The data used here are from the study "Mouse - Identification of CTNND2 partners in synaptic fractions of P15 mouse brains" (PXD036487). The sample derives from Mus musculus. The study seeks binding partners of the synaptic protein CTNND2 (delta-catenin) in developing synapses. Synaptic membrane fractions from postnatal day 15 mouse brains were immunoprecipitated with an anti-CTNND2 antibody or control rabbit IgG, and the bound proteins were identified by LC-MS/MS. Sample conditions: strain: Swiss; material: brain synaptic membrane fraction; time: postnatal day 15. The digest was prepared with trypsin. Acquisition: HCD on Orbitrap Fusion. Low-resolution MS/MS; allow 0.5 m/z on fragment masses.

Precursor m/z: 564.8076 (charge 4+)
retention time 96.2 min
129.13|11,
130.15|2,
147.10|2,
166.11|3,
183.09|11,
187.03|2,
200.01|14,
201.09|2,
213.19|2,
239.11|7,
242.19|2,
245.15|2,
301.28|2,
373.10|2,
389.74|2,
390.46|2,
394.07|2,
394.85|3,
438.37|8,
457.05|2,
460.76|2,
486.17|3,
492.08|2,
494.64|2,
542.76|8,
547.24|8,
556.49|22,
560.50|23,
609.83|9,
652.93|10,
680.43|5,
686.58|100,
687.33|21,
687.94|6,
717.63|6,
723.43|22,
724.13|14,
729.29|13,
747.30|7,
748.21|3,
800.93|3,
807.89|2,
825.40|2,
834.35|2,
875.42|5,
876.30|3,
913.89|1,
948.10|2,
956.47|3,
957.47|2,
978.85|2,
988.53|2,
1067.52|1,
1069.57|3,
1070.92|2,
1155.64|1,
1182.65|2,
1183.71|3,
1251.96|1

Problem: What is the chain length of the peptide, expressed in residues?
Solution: A total of 19 residues.

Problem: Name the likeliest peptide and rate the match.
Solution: AQTEVDRLLEILKEVENEK
Reliability: 0.99
Not ruled out: n/a

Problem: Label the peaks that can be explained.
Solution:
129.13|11 y1-H2O+,
130.15|2 none,
147.10|2 y1+,
166.11|3 none,
183.09|11 b2-NH3+,
187.03|2 none,
200.01|14 b2+,
201.09|2 none,
213.19|2 none,
239.11|7 none,
242.19|2 none,
245.15|2 none,
301.28|2 b3+,
373.10|2 none,
389.74|2 none,
390.46|2 none,
394.07|2 none,
394.85|3 none,
438.37|8 y7++,
457.05|2 none,
460.76|2 none,
486.17|3 none,
492.08|2 none,
494.64|2 y8++,
542.76|8 y9-NH3++ or y9-H2O++,
547.24|8 b14+++,
556.49|22 none,
560.50|23 parent-H2O++++,
609.83|9 y15+++,
652.93|10 y16+++,
680.43|5 none,
686.58|100 y17+++,
687.33|21 none,
687.94|6 none,
717.63|6 none,
723.43|22 none,
724.13|14 none,
729.29|13 none,
747.30|7 y6+,
748.21|3 y6+ 13C,
800.93|3 none,
807.89|2 none,
825.40|2 none,
834.35|2 none,
875.42|5 y7+,
876.30|3 y7+ 13C,
913.89|1 none,
948.10|2 none,
956.47|3 none,
957.47|2 none,
978.85|2 none,
988.53|2 none,
1067.52|1 none,
1069.57|3 none,
1070.92|2 none,
1155.64|1 b10+,
1182.65|2 none,
1183.71|3 none,
1251.96|1 none

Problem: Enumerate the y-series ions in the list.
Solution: y1, y6, y7, y8, y15, y16 and y17.